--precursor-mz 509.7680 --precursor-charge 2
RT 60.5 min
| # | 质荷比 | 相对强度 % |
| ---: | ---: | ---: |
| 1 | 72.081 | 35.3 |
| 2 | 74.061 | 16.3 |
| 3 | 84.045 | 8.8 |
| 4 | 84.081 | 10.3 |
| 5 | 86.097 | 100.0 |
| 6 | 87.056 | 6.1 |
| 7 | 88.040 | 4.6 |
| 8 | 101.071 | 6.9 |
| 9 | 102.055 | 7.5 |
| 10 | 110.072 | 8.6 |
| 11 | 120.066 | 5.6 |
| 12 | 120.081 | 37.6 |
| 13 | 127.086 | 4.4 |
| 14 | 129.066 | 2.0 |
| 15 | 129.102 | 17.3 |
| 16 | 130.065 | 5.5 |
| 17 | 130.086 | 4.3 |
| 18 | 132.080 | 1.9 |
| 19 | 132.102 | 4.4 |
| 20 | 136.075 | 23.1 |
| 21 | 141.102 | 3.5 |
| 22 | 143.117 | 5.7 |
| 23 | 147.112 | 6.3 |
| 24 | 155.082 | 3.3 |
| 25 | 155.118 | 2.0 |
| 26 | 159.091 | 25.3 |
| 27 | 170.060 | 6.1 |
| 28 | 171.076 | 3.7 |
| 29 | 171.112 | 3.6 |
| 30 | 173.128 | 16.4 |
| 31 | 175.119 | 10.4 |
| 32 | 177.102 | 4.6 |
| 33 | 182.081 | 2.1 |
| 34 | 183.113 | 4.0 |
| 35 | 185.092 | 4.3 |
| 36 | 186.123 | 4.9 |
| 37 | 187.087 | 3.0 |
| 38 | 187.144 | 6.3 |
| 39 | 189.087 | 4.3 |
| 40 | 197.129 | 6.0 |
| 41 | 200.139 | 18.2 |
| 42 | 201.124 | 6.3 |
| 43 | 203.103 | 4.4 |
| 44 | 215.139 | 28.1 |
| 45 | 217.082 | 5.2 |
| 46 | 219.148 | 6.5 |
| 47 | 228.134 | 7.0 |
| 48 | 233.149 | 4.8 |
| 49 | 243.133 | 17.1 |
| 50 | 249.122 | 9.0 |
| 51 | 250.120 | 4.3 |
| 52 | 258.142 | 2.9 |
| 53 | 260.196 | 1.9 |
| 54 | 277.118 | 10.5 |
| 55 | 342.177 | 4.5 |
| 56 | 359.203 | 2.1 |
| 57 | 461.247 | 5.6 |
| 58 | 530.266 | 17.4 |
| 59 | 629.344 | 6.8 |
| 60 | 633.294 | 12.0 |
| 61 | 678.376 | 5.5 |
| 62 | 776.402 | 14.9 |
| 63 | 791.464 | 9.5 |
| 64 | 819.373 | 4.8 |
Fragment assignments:
  72.081 Imm-V
  84.045 Imm-E-H2O
  86.097 Imm-L/I
  87.056 Imm-N
  102.055 Imm-E
  120.081 Imm-F
  175.119 y1+
  185.092 internal PS
  215.139 a2+
  243.133 b2+
  249.122 internal EF-CO
  277.118 internal EF
  342.177 y3-NH3+
  359.203 y3+
  530.266 y5+
  776.402 y7+
Peptide candidates: {"LEFVGNPSR": "secure, 98%"}
PTMs: none | Elemental formula: C45H71N13O14 | Calculated mass: 1017.5243 Da | Precursor mass error: -2.8 ppm | Cleavages seen: 4 of 8 | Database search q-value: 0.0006 | Protein match: Myelin protein P0 isoform X1 (mpz, A0A2R8QN30) | Location: 91-99 | Organism: Danio rerio | Observed mass: 1017.521 Da | Stretches of unproven order: L1-E2, F3-V4, G5-N6, P7-S8

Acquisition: Organism(s): Danio rerio. Sample details: material: whole larvae; time: 6 days post fertilization. Digest: trypsin. Instrument | Q Exactive.